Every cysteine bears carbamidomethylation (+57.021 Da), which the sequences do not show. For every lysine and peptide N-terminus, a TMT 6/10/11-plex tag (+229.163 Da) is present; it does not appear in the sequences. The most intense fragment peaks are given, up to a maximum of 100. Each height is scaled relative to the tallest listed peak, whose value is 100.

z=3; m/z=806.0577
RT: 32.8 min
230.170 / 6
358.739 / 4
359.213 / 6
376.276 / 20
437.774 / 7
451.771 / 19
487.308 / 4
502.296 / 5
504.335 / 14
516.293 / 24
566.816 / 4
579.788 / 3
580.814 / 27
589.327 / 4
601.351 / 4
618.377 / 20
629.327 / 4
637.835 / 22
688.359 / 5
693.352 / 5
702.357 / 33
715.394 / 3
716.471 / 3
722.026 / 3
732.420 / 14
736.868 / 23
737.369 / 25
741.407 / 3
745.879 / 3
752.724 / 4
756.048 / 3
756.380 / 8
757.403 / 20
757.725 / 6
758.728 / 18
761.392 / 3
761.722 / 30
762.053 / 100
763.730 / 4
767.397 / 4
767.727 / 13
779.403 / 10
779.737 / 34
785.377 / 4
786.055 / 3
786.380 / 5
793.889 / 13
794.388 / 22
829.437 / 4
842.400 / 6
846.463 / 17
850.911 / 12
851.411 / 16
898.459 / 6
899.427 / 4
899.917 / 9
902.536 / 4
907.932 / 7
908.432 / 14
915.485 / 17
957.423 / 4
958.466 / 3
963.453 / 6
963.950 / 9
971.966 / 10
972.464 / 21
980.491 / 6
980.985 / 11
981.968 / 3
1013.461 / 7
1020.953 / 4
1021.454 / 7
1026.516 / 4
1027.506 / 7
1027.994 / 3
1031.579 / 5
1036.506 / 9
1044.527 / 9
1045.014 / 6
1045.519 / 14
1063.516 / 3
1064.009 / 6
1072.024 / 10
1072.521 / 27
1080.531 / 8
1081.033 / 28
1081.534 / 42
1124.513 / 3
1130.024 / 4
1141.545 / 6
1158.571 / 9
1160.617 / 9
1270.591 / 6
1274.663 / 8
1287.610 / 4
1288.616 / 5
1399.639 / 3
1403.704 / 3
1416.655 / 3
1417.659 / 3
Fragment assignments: 702.357 is b8²⁺, 580.814 is b6²⁺, 737.369 is b9-H3PO4²⁺ iso1, 516.293 is b5²⁺, 736.868 is b9-H3PO4²⁺, 637.835 is b7²⁺, 794.388 is b10-H3PO4²⁺ iso1, 972.464 is b13-H3PO4²⁺ iso1, 376.276 is y1, 618.377 is y3, 451.771 is b4²⁺, 915.485 is y6-H3PO4, 846.463 is y5, 851.411 is b11-H3PO4²⁺ iso1, 908.432 is b12-H3PO4²⁺ iso1, 504.335 is y2, 732.420 is y4, 793.889 is b10-H3PO4²⁺, 850.911 is b11-H3PO4²⁺, 980.985 is y13-H3PO4²⁺ iso1, 971.966 is b13-H3PO4²⁺, 1044.527 is y7-H3PO4, 1160.617 is b6, 1158.571 is y8-H3PO4, 1274.663 is b7, 907.932 is b12-H3PO4²⁺, 1013.461 is y6, 1021.454 is b13²⁺ iso1, 980.491 is y13-H3PO4²⁺, 230.170 is tag ion, 359.213 is b1, 1031.579 is b5, 693.352 is b8-H2O²⁺, 1288.616 is y9-H3PO4 iso1, 1287.610 is y9-H3PO4, 487.308 is y2-NH3, 902.536 is b4, 629.327 is b7-NH3²⁺, 1020.953 is b13²⁺, 829.437 is y5-NH3, 601.351 is y3-NH3, 358.739 is b2²⁺, 715.394 is y4-NH3, 1403.704 is b8, 1417.659 is y10-H3PO4 iso1, 1416.655 is y10-H3PO4, 716.471 is b2, 579.788 is y8-H3PO4²⁺
Candidate sequences:
1) EKGEEENES(+79.97)NNNQK	99%
Molecular formula: C87[13C]12H162N24[15N]3O40P; Calculated mass: 2415.1524 Da; Share of listed intensity explained: 50%; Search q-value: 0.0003; Source protein: Protein transport protein SEC16, putative (PF3D7_1119900, Q8IIG8); Protein positions: 392-405; Order not fixed by the main ion series: G3-E4

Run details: Source species: Plasmodium falciparum 3D7. Recorded for this sample: strain: 3D7 DiCre PP7-HA:loxP; material: schizonts (saponin-lysed parasite pellet); medium: RPMI 1640 with Albumax II in human erythrocytes; extract: SMOAC phosphopeptide enrichment, basic reversed-phase fractionation; tmt channels: vehicle (DMSO) vs rapamycin-induced PP7 disruption, 5 each; fraction: fraction 4. The digestion used trypsin. These are CID spectra acquired on Orbitrap Eclipse.